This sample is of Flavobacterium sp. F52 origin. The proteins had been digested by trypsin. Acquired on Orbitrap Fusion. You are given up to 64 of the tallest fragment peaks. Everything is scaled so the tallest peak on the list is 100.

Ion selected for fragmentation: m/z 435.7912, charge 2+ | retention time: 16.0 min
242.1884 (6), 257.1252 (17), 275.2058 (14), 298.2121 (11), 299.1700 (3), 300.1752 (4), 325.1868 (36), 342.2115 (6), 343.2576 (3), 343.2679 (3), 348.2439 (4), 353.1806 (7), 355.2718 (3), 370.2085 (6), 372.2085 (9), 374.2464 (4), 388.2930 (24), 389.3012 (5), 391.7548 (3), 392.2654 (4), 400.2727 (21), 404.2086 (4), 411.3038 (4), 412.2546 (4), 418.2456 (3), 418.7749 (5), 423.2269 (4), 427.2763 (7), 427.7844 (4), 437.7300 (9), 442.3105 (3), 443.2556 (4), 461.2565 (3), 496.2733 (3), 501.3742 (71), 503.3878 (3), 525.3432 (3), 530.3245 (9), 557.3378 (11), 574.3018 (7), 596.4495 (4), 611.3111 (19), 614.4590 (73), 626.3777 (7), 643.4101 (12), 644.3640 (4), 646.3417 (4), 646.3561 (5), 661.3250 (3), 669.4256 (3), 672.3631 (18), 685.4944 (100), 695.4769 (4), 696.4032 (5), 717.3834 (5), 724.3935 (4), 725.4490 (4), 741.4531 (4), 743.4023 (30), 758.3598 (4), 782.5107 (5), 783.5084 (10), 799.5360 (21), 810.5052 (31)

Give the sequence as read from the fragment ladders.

The precursor appears at m/z 435.7912 with charge 2+; its neutral mass is 869.568 Da.

y ions, from the C-terminus, starting at water plus a proton (19.018):
y2 275.2058: +256.1880 = a gap consistent with K + K
y3 388.2930: +113.0872 = L/I
y? 685.4944: +297.2014 = a gap, left open
y? 799.5360: +114.0416 = N
Delta (MH+ - last y): 71.04 = A

b ions read from the N-terminal end; the starting point is a proton (1.007):
b? 299.1700: +298.1627 = a gap, left open
b? 412.2546: +113.0846 = L/I

Joining the ladders at b 299.1700 and y 685.4944: 113.08 = L/I
Joining the ladders at b 412.2546 and y 388.2930: 71.03 = A

The steps fix ANLLAL<gap 256.1880>, where a mass stands for residues that they leave open. I and L are not distinguished.

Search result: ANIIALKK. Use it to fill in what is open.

- KK: calculated 256.190, observed 256.1880
Whole peptide: calculated 869.570 Da, measured 869.568.

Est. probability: 0.95
Peak labels: y6 685.4944, y3 388.2930, y7 799.5360, y7^2+ 400.2727, y2 275.2058, int IIA 298.2121, parent-NH3^2+ 427.2763, y7-NH3 782.5107, b4 412.2546, y7-NH3^2+ 391.7548, b3 299.1700